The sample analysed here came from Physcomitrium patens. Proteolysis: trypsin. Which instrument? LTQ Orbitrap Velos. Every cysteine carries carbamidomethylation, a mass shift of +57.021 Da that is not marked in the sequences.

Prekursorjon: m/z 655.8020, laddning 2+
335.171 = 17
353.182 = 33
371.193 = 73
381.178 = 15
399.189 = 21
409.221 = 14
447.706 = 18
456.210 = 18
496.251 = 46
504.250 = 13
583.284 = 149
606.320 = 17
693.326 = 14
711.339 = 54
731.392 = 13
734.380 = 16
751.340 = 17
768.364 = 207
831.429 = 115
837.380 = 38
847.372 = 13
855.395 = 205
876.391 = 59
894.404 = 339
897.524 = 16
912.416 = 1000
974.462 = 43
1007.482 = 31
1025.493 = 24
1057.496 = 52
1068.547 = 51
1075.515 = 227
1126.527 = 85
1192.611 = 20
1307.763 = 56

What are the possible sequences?
[Gln->pyro-Glu]-QSSIGSGQSSFSR
Certainty: confident, 99%

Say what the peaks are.
a4 371.193
b4-H2O 381.178
b4 399.189
y3 409.221
y9-H2O 2+ 447.706
b5 456.210
y4 496.251
y10-H2O 2+ 504.250
y5 583.284
y6-H2O 693.326
y6 711.339
y7-NH3 751.340
y7 768.364
y8-H2O 837.380
y8 855.395
y9-H2O 894.404
y9 912.416
y10-H2O 1007.482
y10 1025.493